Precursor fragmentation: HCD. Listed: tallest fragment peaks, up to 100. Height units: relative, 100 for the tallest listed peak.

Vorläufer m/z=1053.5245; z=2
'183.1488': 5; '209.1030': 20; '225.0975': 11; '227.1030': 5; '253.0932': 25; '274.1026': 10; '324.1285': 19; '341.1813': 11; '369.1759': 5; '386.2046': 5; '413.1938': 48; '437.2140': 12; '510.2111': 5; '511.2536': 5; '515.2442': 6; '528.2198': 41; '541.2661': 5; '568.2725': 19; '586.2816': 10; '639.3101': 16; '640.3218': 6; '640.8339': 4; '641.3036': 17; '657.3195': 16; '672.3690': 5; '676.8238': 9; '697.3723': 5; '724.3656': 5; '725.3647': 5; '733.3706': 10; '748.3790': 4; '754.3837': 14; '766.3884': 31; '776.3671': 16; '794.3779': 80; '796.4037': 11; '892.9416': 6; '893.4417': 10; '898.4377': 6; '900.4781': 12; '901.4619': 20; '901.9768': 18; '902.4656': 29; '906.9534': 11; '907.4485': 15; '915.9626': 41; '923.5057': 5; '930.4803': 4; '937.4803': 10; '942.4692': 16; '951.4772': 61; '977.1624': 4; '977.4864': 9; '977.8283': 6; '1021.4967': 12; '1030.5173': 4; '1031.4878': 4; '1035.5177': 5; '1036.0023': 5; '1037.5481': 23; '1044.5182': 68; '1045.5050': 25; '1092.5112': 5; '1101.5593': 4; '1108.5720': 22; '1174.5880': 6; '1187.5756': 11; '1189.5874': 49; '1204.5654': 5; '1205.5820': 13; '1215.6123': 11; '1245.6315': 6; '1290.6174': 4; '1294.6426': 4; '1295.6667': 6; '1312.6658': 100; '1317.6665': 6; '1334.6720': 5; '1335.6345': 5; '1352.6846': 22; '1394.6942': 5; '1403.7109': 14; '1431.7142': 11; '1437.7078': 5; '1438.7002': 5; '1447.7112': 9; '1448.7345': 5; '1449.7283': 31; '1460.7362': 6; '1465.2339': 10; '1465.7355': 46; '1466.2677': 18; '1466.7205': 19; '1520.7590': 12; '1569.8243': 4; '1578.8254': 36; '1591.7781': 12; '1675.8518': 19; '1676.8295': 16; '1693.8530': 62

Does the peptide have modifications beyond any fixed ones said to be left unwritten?
Nope.

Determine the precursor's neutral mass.
2105.034 Da; that is (m/z − 1.00728) times 2.

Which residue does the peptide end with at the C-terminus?
W = tryptophan.

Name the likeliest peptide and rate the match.
ESGLQAAHPNSIFLIDHAW
Chance of being right: 99%
Competing matches: none

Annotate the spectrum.
y3 +HAW: 413.19
y4 +D: 528.22
y5 +I: 641.30
y6 +L: 754.38
y7 +F: 901.46
y9 +SI: 1101.56
y10 +N: 1215.61
y11 +P: 1312.67
y12 +H: 1449.73
y12++: 725.36
y13 +A: 1520.76
y14++ +A: 796.40
b3 +ESG: 274.10
b5 +LQ: 515.24
b6 +A: 586.28
b7 +A: 657.32
b8 +H: 794.38
b11 +PNS: 1092.51
b12 +I: 1205.58
b13++ +F: 676.82
b14 +L: 1465.74
b14++: 733.37
b15 +I: 1578.83
b16 +D: 1693.85
b17++ +H: 915.96
b18++ +A: 951.48
y4-H2O: 510.21
y11-H2O: 1294.64
y12-H2O: 1431.71
b4-H2O: 369.18
b6-H2O: 568.27
b7-H2O: 639.31
b8-H2O: 776.37
b9-H2O++: 437.21
b12-H2O: 1187.58
b13-NH3: 1335.63
b14-H2O++: 724.37
b16-H2O: 1675.85
b16-NH3: 1676.83
b17-H2O++: 906.95
b17-NH3++: 907.45
b18-H2O++: 942.47
a8: 766.39
precursor-H2O++: 1044.52
int. AH: 209.10
int. DH-CO: 225.10
int. DH: 253.09
int. DHA: 324.13
int. SGLQ: 386.20
int. PNSIFL: 672.37

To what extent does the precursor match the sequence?
Theoretical m/z = 1053.5238, thus error = +0.7 ppm.

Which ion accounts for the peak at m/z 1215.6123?
m/z: 1215.6123 | Ion: y10 | Description: the last 10 residues (NSIFLIDHAW), charge 1+

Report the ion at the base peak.
What appears at m/z 1312.6658 is y11, namely the last 11 residues (PNSIFLIDHAW), charge 1+.